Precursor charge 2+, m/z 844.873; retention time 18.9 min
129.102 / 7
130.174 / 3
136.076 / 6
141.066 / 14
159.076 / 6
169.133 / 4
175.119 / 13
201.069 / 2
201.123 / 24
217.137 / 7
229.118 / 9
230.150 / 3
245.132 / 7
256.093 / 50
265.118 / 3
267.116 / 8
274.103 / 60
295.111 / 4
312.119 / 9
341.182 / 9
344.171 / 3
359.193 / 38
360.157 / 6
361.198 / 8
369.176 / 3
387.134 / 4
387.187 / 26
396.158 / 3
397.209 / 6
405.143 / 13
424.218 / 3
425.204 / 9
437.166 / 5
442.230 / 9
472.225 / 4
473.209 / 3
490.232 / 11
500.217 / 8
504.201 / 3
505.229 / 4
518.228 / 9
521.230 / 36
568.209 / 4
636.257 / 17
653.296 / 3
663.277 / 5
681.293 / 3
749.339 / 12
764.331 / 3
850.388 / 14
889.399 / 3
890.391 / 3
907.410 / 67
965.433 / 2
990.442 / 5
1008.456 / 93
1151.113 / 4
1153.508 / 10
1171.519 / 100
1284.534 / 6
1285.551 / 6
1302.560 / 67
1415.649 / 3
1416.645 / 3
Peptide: GTDIMYTGTLDC[Carbamidomethyl]WR
Reliability: high
PTMs: carbamidomethylation on C12
Share of listed intensity explained: 86%
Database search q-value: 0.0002
Organism: Mus musculus
Neutral mass: 1687.731 Da
Residues the ladder does not order: G1-T2
Identified fragments:
129.102 / 7 <unassigned>
130.174 / 3 <unassigned>
136.076 / 6 <imm(Y)>
141.066 / 14 <b2-H2O>
159.076 / 6 <b2>
169.133 / 4 <unassigned>
175.119 / 13 <y1>
201.069 / 2 <unassigned>
201.123 / 24 <int(DI-CO)>
217.137 / 7 <int(IM-CO)>
229.118 / 9 <int(DI)>
230.150 / 3 <unassigned>
245.132 / 7 <int(IM)>
256.093 / 50 <b3-H2O>
265.118 / 3 <int(YT)>
267.116 / 8 <int(MY-CO)>
274.103 / 60 <b3>
295.111 / 4 <int(MY)>
312.119 / 9 <unassigned>
341.182 / 9 <unassigned>
344.171 / 3 <y2-NH3>
359.193 / 38 <a4>
360.157 / 6 <int(DIM)>
361.198 / 8 <y2>
369.176 / 3 <b4-H2O>
387.134 / 4 <unassigned>
387.187 / 26 <b4>
396.158 / 3 <int(MYT)>
397.209 / 6 <unassigned>
405.143 / 13 <unassigned>
424.218 / 3 <unassigned>
425.204 / 9 <unassigned>
437.166 / 5 <unassigned>
442.230 / 9 <unassigned>
472.225 / 4 <unassigned>
473.209 / 3 <unassigned>
490.232 / 11 <a5>
500.217 / 8 <b5-H2O>
504.201 / 3 <y3-NH3>
505.229 / 4 <unassigned>
518.228 / 9 <b5>
521.230 / 36 <y3>
568.209 / 4 <unassigned>
636.257 / 17 <y4>
653.296 / 3 <a6>
663.277 / 5 <b6-H2O>
681.293 / 3 <b6>
749.339 / 12 <y5>
764.331 / 3 <b7-H2O>
850.388 / 14 <y6>
889.399 / 3 <y7-H2O>
890.391 / 3 <unassigned>
907.410 / 67 <y7>
965.433 / 2 <unassigned>
990.442 / 5 <y8-H2O>
1008.456 / 93 <y8>
1151.113 / 4 <unassigned>
1153.508 / 10 <y9-H2O>
1171.519 / 100 <y9>
1284.534 / 6 <unassigned>
1285.551 / 6 <unassigned>
1302.560 / 67 <y10>
1415.649 / 3 <y11>
1416.645 / 3 <y11 isotope>

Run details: Organism: Mus musculus. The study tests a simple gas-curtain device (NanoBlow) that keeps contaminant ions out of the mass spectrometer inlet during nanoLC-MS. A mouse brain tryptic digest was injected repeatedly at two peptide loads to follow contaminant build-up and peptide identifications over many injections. Whole mouse brain lysed in SDC, reduced/alkylated, trypsin digested, HLB-SPE cleanup; Easy-nLC 1000 with 7 cm C18-AQ column, 12 or 120 min gradients, Q Exactive positive mode, top-15 DDA HCD. Sample conditions: material: brain tryptic digest; dose: 500 ng peptide injected. The digest was prepared with trypsin. Instrument: Q Exactive, HCD.